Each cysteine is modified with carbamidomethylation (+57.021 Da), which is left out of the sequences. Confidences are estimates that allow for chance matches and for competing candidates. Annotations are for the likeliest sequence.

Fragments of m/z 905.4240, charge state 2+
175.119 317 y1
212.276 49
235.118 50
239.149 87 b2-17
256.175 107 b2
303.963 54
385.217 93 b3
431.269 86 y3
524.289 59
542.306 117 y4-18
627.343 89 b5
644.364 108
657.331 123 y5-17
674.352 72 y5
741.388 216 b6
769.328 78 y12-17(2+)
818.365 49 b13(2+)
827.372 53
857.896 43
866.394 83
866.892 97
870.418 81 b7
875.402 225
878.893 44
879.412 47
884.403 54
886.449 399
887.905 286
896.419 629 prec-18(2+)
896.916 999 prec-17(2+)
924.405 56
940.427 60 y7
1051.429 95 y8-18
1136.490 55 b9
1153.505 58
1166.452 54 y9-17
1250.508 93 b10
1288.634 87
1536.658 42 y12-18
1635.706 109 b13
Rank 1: VRELENEVENEQKR and a calcium ion in place of two protons (+37.947 Da), position not fixed by the fragments (confidence 90%)
Source protein: Myosin-4 (Myh4, Q5SX39)
Position in protein: 1823-1836
Taxon: Mus musculus
Observed mass: 1808.833 Da

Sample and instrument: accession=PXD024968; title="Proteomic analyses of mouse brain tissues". Taxonomy: Mus musculus. Proteins were proteolysed with trypsin. Data were collected with HCD fragmentation on Q Exactive HF.